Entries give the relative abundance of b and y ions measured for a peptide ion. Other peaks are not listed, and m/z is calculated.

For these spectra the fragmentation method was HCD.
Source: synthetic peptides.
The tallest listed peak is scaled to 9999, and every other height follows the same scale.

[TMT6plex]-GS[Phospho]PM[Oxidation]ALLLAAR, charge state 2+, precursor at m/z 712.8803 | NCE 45
175.119[9999] "y1";
287.192[6298] "b1";
727.482[2199] "y7";
454.190[1999] "b2";
430.277[1800] "y4";
246.156[1600] "y2";
317.193[1600] "y3";
543.361[1200] "y5";
769.315[700] "b5";
882.399[300] "b6";
971.571[200] "y9"

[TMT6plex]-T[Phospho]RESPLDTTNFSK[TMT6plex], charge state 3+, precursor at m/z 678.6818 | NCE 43
463.308[9999] "y2";
376.276[6601] "y1";
610.376[4099] "y3";
724.419[2500] "y4";
825.467[1100] "y5";
554.766[1000] "b7^2";
926.514[900] "y6";
348.668[300] "b3^2";
392.184[300] "b4^2";
1041.541[300] "y7";
284.146[200] "b2^2";
440.710[200] "b5^2";
626.343[200] "y9^2";
1251.678[200] "y9";
411.184[100] "b1"

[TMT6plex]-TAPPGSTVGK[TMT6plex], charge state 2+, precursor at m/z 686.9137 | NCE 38
402.255[9999] "b2";
486.290[7201] "y8^2";
331.218[6498] "b1";
971.572[6401] "y8";
433.297[3601] "y2";
874.520[3401] "y7";
437.763[1300] "y7^2";
532.366[1300] "y3";
777.467[1300] "y6";
376.276[1200] "y1";
1042.609[1100] "y9";
633.413[900] "y4";
499.308[700] "b3";
720.445[600] "y5";
740.414[300] "b6";
841.462[300] "b7";
940.530[300] "b8";
653.382[200] "b5";
521.808[100] "y9^2";
997.552[100] "b9"

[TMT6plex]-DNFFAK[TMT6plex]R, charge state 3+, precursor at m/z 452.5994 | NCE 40
175.119[9999] "y1";
459.240[8700] "b2";
506.301[5800] "y6^2";
345.197[5400] "b1";
606.308[5097] "b3";
591.340[2800] "b6^2";
753.377[1400] "b4";
375.745[900] "y4^2";
449.279[900] "y5^2";
824.414[800] "b5";
302.211[700] "y3^2";
266.692[300] "y2^2";
603.414[300] "y3";
750.482[300] "y4";
532.377[200] "y2"

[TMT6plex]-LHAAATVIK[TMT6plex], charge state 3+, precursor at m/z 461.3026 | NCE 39
240.660[9999] "b2^2";
276.179[9799] "b3^2";
489.360[9799] "y2";
376.276[8598] "y1";
311.697[7797] "b4^2";
480.313[6699] "b2";
343.254[2900] "b1";
347.216[2800] "b5^2";
551.350[2500] "b3";
588.428[2099] "y3";
622.387[1700] "b4";
689.476[1100] "y4";
693.424[900] "b5";
760.513[600] "y5";
397.740[300] "b6^2";
794.472[300] "b6";
831.550[100] "y6"

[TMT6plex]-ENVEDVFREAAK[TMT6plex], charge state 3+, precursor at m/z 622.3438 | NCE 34
816.394[9999] "b5";
525.319[9193] "y7^2";
647.393[3562] "y4";
518.350[3217] "y3";
376.276[2759] "y1";
447.313[2529] "y2";
473.256[2413] "b2";
915.462[2298] "b6";
572.324[2184] "b3";
359.213[2069] "b1";
701.367[1954] "b4";
582.832[1609] "y8^2";
753.909[1265] "y11^2";
609.819[804] "b8^2";
1062.531[804] "b7";
745.378[690] "b11^2";
402.250[575] "y5^2";
674.341[575] "b9^2";
696.888[460] "y10^2";
475.785[345] "y6^2"